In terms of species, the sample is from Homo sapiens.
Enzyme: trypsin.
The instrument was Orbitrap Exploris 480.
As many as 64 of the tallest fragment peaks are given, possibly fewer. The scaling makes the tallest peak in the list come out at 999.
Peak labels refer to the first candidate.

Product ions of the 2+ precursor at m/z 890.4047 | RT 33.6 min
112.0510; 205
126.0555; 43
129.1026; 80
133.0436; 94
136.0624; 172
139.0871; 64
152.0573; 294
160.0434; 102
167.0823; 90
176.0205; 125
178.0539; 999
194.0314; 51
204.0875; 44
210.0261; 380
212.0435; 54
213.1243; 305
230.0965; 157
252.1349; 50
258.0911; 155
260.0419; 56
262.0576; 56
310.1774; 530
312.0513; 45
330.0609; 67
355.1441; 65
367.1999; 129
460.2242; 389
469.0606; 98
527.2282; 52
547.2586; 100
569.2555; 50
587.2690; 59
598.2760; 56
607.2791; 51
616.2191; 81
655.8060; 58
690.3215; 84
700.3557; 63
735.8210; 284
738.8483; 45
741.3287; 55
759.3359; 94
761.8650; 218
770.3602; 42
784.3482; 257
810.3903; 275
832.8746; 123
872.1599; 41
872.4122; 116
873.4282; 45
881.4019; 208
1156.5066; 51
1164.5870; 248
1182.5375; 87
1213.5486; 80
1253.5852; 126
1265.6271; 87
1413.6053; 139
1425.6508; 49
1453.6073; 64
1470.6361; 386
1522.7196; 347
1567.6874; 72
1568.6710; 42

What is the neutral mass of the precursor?
Neutral mass = 2 × (m/z − 1.00728) = 1778.795 Da.

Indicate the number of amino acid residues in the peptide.
Residues: 16.

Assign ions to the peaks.
a1 (133.0436) | y2 (213.1243) | a2 (230.0965) | GPP internal (252.1349) | b2 (258.0911) | y3 (310.1774) | b3 (355.1441) | y4 (367.1999) | y5 (527.2282) | b9-H2O++ (547.2586) | y6 (598.2760) | b5 (616.2191) | b13++ (735.8210) | y14++ (761.8650) | b14++ (784.3482) | y15++ (810.3903) | b15++ (832.8746) | p-H2O++ (881.4019) | y11 (1164.5870) | b10 (1182.5375) | b11 (1253.5852) | y12 (1265.6271) | b12 (1413.6053) | y13 (1425.6508) | b13-NH3 (1453.6073) | b13 (1470.6361) | y14 (1522.7196) | b14 (1567.6874)

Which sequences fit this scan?
C[+57.0215]PPC[+57.0215]TPERLAAC[+57.0215]GPPP, 99%